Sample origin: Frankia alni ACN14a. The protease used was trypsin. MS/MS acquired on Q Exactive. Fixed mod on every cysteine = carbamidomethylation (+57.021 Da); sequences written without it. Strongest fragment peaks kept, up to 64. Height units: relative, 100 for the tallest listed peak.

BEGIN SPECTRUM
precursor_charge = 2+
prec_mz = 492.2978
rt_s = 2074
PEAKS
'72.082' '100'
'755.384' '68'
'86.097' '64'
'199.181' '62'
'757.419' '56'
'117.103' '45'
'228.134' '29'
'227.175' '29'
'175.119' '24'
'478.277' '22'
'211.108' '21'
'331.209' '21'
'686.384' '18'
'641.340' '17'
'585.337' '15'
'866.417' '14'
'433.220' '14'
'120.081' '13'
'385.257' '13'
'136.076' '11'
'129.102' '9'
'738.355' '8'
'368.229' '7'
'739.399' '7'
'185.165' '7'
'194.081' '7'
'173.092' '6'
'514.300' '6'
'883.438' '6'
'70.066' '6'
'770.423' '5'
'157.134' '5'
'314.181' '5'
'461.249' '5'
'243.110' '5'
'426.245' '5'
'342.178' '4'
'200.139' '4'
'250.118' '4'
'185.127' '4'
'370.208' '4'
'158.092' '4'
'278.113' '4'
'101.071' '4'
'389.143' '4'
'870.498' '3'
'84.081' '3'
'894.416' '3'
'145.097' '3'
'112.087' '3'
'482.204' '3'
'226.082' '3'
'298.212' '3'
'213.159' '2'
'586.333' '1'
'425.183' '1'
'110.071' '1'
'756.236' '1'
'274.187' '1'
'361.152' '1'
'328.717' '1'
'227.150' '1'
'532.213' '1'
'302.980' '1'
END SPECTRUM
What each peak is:
86.097 → immonium L/I
199.181 → a2
757.419 → y7
227.175 → b2
175.119 → y1
686.384 → y6
585.337 → y5
385.257 → y3
368.229 → y3-NH3
514.300 → y4
70.066 → immonium P
370.208 → y7-H2O 2+
158.092 → y1-NH3
870.498 → y8
112.087 → immonium R-NH3
298.212 → b3
Rank 1: LLATAEPLR
Confidence in the match: almost certain
Elemental formula: C44H78N12O13 | Monoisotopic mass: 982.5811 Da | Error: -0.1 ppm | Backbone bonds with an ion: 7 of 8 | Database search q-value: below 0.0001 | Measured neutral mass: 982.581 Da | Order not shown by the fragments: P7-L8
Probable co-eluting peptide: VQNYFGVR [z=2] - b2 228.134, y2 274.187, y3 331.209, b3 342.178, y4 478.277, y5 641.340, y6 755.384, y7 883.438